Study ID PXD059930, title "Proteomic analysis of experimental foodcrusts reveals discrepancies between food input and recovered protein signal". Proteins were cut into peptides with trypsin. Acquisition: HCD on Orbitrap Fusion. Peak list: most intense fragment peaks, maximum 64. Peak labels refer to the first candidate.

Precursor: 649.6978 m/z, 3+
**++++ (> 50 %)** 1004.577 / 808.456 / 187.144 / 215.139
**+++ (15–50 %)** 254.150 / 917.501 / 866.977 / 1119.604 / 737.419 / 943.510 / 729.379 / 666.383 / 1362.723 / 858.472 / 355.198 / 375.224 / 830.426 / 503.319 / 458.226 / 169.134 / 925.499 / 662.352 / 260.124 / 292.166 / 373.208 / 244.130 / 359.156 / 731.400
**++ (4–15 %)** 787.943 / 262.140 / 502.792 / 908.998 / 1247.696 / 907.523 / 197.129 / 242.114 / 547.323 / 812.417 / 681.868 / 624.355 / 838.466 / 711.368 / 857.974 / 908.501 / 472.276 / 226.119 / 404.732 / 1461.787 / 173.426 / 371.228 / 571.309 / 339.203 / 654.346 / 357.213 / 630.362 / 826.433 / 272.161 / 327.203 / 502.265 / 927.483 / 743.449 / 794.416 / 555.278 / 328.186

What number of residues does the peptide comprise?
18 residues in total.

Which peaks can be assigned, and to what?
262.140 = y2 +DK | 375.224 = y3 +L | 503.319 = y4 +K | 666.383 = y5 +Y | 737.419 = y6 +A | 808.456 = y7 +A | 404.732 = y7^2+ | 907.523 = y8 +V | 1004.577 = y9 +P | 502.792 = y9^2+ | 1119.604 = y10 +D | 1247.696 = y11 +K | 624.355 = y11^2+ | 1362.723 = y12 +D | 681.868 = y12^2+ | 1461.787 = y13 +V | 731.400 = y13^2+ | 787.943 = y14^2+ +L | 838.466 = y15^2+ +T | 866.977 = y16^2+ +G | 917.501 = y17^2+ +T | 215.139 = b2 +IT | 272.161 = b3 +G | 373.208 = b4 +T | 943.510 = b9 | 244.130 = y2-H2O | 357.213 = y3-H2O | 857.974 = y16-H2O^2+ | 858.472 = y16-NH3^2+ | 908.501 = y17-H2O^2+ | 197.129 = b2-H2O | 254.150 = b3-H2O | 355.198 = b4-H2O | 925.499 = b9-H2O | 187.144 = a2 | 242.114 = internal-TGT-H2O | 260.124 = internal-TGT | 292.166 = internal-YK | 328.186 = internal-LVD | 339.203 = internal-PVAA | 359.156 = internal-DKD | 371.228 = internal-GTLV | 458.226 = internal-VDKD | 502.265 = internal-PVAAY | 630.362 = internal-PVAAYK | 908.998 = y17-H2O^2+ isotope

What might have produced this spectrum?
ITGTLVDKDPVAAYKLDK, high, 99%

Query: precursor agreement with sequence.
The error is -0.4 ppm relative to the theoretical m/z of 649.6981.